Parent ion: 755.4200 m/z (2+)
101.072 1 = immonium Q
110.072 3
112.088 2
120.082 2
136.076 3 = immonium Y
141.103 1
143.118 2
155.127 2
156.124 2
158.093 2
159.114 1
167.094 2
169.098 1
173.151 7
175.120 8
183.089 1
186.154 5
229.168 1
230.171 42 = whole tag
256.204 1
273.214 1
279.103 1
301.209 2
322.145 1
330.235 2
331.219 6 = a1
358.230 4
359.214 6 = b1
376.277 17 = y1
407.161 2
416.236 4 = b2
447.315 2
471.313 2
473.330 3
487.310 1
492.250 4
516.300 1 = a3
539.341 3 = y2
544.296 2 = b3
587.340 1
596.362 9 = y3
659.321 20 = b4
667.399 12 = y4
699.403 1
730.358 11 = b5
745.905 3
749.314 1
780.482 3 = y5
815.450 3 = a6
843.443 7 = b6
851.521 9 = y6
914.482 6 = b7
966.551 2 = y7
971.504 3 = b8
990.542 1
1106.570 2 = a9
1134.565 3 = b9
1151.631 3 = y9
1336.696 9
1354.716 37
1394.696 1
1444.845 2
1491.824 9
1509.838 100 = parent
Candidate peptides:
* [TMT6plex]-EGQDAIAGYK[TMT6plex]	99%
Mods: a TMT 6/10/11-plex tag on the N-terminus and a TMT 6/10/11-plex tag on K10; Calculated mass: 1508.8241 Da; Explained intensity: 67%; Bonds covered: 9 of 9; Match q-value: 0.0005; From protein: ABC-type transporter, periplasmic component: SulT family (H16_A1019, Q0KCW0); Protein positions: 254-263; Species: Cupriavidus necator; Observed mass: 1508.825 Da; Residues whose order the peaks leave open: none

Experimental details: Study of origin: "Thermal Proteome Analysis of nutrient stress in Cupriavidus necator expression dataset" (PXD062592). Species: Cupriavidus necator H16. Recorded for this sample: strain: H16; material: cells. The peptides result from digestion with trypsin. Acquisition was done on Q Exactive. Fragment peaks have been charge-reduced to 1+ wherever their charge could be determined.